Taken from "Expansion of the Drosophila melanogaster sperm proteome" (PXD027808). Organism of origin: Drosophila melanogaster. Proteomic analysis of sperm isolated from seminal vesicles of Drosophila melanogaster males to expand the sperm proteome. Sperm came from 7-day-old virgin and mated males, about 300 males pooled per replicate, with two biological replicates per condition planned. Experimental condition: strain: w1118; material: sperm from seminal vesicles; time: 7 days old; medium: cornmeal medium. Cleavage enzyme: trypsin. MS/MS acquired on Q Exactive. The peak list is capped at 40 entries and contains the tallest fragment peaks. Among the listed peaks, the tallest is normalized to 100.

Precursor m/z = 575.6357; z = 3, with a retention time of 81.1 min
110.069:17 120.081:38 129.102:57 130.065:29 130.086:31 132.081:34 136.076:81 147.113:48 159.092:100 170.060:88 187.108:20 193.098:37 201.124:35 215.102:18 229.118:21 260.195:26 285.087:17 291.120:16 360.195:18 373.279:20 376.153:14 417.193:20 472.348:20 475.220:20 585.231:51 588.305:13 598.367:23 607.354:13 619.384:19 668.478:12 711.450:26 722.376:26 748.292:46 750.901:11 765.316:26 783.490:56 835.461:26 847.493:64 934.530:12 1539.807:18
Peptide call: WDGKDYIDLM[+15.9949]VLIK
Estimated probability: 99%
Other candidates: nothing close
Modified residues: oxidation on M10
Elemental formula: C80H125N17O23S
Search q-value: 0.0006
From protein: Aconitate hydratase, mitochondrial (mAcon2, Q8T4D6)
Location: 572-585
Organism: Drosophila melanogaster
Observed mass: 1723.885 Da
Residues whose order the peaks leave open: W1-Y6, D8-L9
Labelled peaks:
110.069 17 ?
120.081 38 ?
129.102 57 y1-H2O
130.065 29 ?
130.086 31 y1-NH3
132.081 34 ?
136.076 81 immonium Y
147.113 48 y1
159.092 100 immonium W
170.060 88 ?
187.108 20 ?
193.098 37 ?
201.124 35 int. ID-CO
215.102 18 ?
229.118 21 int. ID
260.195 26 y2
285.087 17 ?
291.120 16 ?
360.195 18 int. LM[+15.9949]V
373.279 20 y3
376.153 14 int. DLM[+15.9949]
417.193 20 ?
472.348 20 y4
475.220 20 int. DLM[+15.9949]V
585.231 51 b5-NH3
588.305 13 ?
598.367 23 ?
607.354 13 ?
619.384 19 y5
668.478 12 ?
711.450 26 ?
722.376 26 ?
748.292 46 b6-NH3
750.901 11 ?
765.316 26 b6
783.490 56 y7-CH4SO
835.461 26 ?
847.493 64 y7
934.530 12 ?
1539.807 18 ?